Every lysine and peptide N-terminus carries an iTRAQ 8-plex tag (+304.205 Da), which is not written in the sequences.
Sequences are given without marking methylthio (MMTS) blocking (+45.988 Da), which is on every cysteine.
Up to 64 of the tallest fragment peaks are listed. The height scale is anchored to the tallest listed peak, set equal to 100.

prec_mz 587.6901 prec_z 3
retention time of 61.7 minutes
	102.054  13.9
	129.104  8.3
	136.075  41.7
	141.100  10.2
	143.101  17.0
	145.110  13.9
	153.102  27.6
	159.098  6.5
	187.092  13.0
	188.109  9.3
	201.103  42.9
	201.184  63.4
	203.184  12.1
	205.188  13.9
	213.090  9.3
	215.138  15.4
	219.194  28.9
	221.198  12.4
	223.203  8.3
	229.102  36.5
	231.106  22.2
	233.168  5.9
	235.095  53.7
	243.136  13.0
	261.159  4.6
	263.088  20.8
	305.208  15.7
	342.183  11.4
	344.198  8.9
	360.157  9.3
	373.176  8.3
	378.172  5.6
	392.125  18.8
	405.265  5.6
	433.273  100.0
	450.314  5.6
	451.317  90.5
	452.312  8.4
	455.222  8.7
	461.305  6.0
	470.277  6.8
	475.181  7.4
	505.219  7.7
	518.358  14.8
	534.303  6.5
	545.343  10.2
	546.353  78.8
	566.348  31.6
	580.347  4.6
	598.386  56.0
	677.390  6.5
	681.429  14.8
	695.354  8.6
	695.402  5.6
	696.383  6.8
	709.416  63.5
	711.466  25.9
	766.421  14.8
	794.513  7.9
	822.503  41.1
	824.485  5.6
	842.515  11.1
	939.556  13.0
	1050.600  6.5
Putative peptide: QLYLPMLFK (high)
PTMs: only the fixed ones
Error: -2.0 ppm
Intensity explained: 51%
From protein: Exportin-1 (XPO1, O14980)
Position in protein: 407-415
Order not shown by the fragments: none
Fragment matches: 136.075 is immonium Y | 201.103 is PM-CO internal | 229.102 is PM internal | 261.159 is LF internal | 342.183 is LPM internal | 433.273 is b1 | 451.317 is y1 | 470.277 is y5++ | 518.358 is a2 | 546.353 is b2 | 598.386 is y2 | 681.429 is a3 | 709.416 is b3 | 711.466 is y3 | 822.503 is b4 | 842.515 is y4 | 939.556 is y5 | 1050.600 is b6

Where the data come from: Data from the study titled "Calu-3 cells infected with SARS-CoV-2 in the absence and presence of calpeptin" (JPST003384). The material is from Homo sapiens. Proteins were digested with trypsin. Instrument = TripleTOF 5600.